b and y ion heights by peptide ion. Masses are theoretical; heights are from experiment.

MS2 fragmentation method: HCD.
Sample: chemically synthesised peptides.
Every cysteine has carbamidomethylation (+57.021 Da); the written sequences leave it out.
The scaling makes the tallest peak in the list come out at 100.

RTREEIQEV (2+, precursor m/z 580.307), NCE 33
• 118.086(25) y1
• 247.129(13) y2
• 258.156(16) b2
• 272.154(12) b4(2+)
• 336.675(82) b5(2+)
• 393.217(25) b6(2+)
• 414.257(17) b3
• 457.246(63) b7(2+)
• 521.767(100) b8(2+)
• 672.342(12) b5
• 785.426(14) b6

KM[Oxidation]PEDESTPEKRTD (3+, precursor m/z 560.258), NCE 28
• 260.148(3) y4(2+)
• 276.138(16) b2
• 373.190(42) b3
• 373.655(1) b6(2+)
• 391.194(2) y3
• 423.719(4) y7(2+)
• 467.235(10) y8(2+)
• 519.289(5) y4
• 531.757(16) y9(2+)
• 617.260(7) b5
• 644.790(3) b11(2+)
• 648.331(3) y5
• 653.792(3) y11(2+)
• 702.318(100) y12(2+)
• 745.384(34) y6
• 746.303(4) b6
• 775.836(38) y13(2+)
• 833.335(5) b7
• 846.432(2) y7
• 933.464(2) y8
• 934.382(6) b8

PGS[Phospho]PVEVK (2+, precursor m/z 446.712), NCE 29
• 147.113(70) y1
• 155.081(29) b2
• 246.181(89) y2
• 286.176(13) y5(2+)
• 322.080(68) b3
• 375.224(21) y3
• 474.292(14) y4
• 518.201(19) b5
• 571.345(100) y5
• 647.244(28) b6
• 738.343(5) y6
• 795.365(37) y7

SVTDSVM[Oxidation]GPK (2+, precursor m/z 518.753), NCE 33
• 147.113(11) y1
• 187.108(50) b2
• 244.166(5) y2
• 288.155(6) b3
• 301.187(14) y3
• 425.702(5) y8(2+)
• 448.222(10) y4
• 547.291(6) y5
• 634.323(31) y6
• 749.350(26) y7
• 850.398(100) y8